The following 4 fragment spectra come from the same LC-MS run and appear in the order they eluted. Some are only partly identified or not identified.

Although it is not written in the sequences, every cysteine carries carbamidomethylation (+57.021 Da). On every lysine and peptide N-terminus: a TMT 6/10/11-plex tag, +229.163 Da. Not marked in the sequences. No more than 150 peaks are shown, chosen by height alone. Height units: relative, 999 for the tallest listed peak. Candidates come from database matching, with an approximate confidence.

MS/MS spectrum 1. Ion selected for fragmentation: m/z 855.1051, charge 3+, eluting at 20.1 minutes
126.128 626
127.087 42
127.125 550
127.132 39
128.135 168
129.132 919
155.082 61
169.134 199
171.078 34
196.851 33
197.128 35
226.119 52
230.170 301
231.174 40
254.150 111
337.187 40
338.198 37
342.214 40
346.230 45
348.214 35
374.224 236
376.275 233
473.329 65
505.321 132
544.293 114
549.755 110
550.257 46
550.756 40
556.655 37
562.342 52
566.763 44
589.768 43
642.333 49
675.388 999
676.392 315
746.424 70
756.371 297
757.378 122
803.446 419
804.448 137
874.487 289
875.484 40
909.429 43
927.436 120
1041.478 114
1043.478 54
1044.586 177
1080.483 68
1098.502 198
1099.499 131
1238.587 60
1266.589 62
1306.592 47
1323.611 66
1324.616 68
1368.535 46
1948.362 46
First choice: GSP[Oxidation]GPDGNNGPAGPVGLAGAP[Oxidation]GEK
Match probability: 0.75
Also possible: anything else [0.25]
Peak assignments: 126.128 reporter, 127.087 internal-GP-CO, 127.125 reporter, 127.132 reporter, 128.135 reporter, 129.132 reporter, 155.082 internal-GP, 169.134 internal-PV-CO, 171.078 internal-P[Oxidation]G, 197.128 internal-PV, 226.119 internal-GPA, 230.170 cleaved tag, 231.174 cleaved tag 13C, 254.150 internal-GPV, 338.198 y4(2+), 346.230 a2, 374.224 b2, 376.275 y1, 505.321 y2, 544.293 b4, 562.342 y3, 675.388 y4, 676.392 y4 13C, 746.424 y5, 756.371 b6, 757.378 b6 13C, 803.446 y6, 804.448 y6 13C, 874.487 y7, 875.484 y7 13C, 909.429 b8-H2O, 927.436 b8, 1041.478 b9, 1044.586 y9, 1080.483 b10-H2O, 1098.502 b10, 1099.499 b10 13C, 1266.589 b12, 1306.592 b13-NH3, 1323.611 b13, 1324.616 b13 13C

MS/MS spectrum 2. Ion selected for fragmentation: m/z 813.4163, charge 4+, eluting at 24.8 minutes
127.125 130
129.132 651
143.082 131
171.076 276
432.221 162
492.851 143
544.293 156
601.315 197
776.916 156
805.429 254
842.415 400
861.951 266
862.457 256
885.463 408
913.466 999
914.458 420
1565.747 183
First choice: GEQGPSGAP[Oxidation]GFQGLP[Oxidation]GPAGPVGEAGKP[Oxidation]GDR
Match probability: 0.35
Also possible: anything else [0.65]
Peak assignments: 127.125 reporter, 129.132 reporter, 143.082 internal-P[Oxidation]G-CO, 171.076 internal-P[Oxidation]G, 544.293 b3, 601.315 b4, 776.916 y14(2+), 805.429 y15(2+), 842.415 b7, 861.951 y16(2+), 862.457 y16(2+) 13C, 885.463 a8, 913.466 b8

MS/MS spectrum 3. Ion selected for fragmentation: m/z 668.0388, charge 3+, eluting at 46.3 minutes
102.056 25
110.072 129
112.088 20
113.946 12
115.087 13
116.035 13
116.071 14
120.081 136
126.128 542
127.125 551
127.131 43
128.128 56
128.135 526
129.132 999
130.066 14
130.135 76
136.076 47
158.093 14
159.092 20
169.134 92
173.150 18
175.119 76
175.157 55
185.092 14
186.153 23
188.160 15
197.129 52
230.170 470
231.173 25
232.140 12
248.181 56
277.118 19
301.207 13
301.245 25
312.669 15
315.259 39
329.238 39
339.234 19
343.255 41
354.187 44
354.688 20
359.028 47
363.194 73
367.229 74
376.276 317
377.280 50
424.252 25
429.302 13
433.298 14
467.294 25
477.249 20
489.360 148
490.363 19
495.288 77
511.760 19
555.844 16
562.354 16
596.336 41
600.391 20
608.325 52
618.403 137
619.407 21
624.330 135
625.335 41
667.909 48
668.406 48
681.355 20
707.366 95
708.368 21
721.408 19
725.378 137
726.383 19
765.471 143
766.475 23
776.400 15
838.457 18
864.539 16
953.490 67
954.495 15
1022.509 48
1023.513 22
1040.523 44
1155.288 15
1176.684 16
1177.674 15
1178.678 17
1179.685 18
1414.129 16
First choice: HGAETIDSPVFELK via the M+1 peak
Match probability: 0.99
Peak assignments: 102.056 imm E, 110.072 imm H, 120.081 imm F, 126.128 reporter, 127.125 reporter, 127.131 reporter, 128.128 reporter, 128.135 reporter, 129.132 reporter, 130.135 reporter, 169.134 internal-PV-CO, 185.092 internal-SP, 197.129 internal-PV, 230.170 cleaved tag, 231.173 cleaved tag 13C, 277.118 internal-FE, 312.669 b4(2+), 339.234 a1, 354.187 b5-H2O(2+), 354.688 b5-H2O(2+) 13C, 363.194 b5(2+), 367.229 b1, 376.276 y1, 377.280 y1 13C, 424.252 b2, 467.294 a3, 477.249 b7(2+), 489.360 y2, 490.363 y2 13C, 495.288 b3, 511.760 b8-H2O(2+), 596.336 a4, 600.391 y3-H2O, 618.403 y3, 619.407 y3 13C, 624.330 b4, 625.335 b4 13C, 707.366 b5-H2O, 708.368 b5-H2O 13C, 725.378 b5, 726.383 b5 13C, 765.471 y4, 766.475 y4 13C, 838.457 b6, 864.539 y5, 953.490 b7, 954.495 b7 13C, 1022.509 b8-H2O, 1023.513 b8-H2O 13C, 1040.523 b8

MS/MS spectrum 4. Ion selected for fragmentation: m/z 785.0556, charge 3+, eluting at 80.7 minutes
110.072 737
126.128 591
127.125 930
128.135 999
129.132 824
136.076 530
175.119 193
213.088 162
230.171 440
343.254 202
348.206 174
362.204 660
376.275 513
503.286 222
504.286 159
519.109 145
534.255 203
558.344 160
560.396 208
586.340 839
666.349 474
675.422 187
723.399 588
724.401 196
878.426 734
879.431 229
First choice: ICYPDLQELQTLDETER via the M+1 peak
Match probability: 0.90
Peak assignments: 126.128 reporter, 127.125 reporter, 128.135 reporter, 129.132 reporter, 136.076 imm Y, 175.119 y1, 230.171 cleaved tag, 343.254 b1, 503.286 b2, 504.286 b2 13C, 534.255 y4, 666.349 b3, 878.426 b5, 879.431 b5 13C

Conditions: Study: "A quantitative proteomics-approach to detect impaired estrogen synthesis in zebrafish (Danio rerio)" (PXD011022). The sample was obtained from Danio rerio. Conditions of this sample: material: testis; time: 21 days exposure. Proteins were subjected to digestion with trypsin. Spectra from Q Exactive.